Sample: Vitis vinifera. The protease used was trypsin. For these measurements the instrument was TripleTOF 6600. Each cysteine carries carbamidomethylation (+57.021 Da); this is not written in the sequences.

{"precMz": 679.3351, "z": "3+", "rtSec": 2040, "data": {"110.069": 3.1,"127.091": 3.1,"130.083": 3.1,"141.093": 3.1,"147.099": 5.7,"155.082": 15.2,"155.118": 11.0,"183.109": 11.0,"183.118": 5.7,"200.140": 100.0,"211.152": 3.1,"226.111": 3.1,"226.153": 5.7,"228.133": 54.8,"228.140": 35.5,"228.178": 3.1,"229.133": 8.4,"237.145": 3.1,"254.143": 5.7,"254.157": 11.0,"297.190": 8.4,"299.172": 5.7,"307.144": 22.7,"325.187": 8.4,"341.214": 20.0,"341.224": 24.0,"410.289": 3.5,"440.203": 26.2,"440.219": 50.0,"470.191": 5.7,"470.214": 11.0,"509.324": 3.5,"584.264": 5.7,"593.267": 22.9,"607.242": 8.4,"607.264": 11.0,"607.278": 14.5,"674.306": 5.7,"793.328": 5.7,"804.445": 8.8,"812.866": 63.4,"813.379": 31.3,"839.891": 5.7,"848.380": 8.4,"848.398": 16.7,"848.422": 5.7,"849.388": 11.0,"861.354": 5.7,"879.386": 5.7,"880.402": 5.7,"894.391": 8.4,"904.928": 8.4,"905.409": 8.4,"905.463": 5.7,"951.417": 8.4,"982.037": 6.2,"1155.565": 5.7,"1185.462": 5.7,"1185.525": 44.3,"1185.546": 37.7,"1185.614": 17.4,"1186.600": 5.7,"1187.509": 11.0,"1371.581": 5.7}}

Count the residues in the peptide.
Its length is 18 residues.

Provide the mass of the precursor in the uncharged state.
The neutral mass is 2034.983 Da, from (m/z − 1.00728) × 3.

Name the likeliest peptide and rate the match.
1) NILAPGVADPHGTWHYCK [0.99]

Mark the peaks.
  110.07 immonium H
  130.08 y1-17
  155.08 int(PG)
  200.14 a2
  228.13 b2
  229.13 b2 M+1
  307.14 y2
  325.19 int(APGV)
  341.21 b3
  440.22 int(PGVAD)
  470.21 y3
  584.26 y9-18^2
  593.27 y9^2
  607.26 y4
  793.33 y5
  812.87 y14^2
  813.38 y14^2 M+1
  839.89 y15-17^2
  848.38 y15^2
  894.39 y6
  904.93 y16^2
  951.42 y7
  1185.53 y9
  1371.58 y11

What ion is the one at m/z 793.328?
Ion y5 is the peak at m/z 793.328: the last 5 residues (WHYCK), charge 1+.

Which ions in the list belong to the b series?
b2 and b3.

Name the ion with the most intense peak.
mz=200.140; ion=a2; description=the first 2 residues (NI), charge 1+, minus CO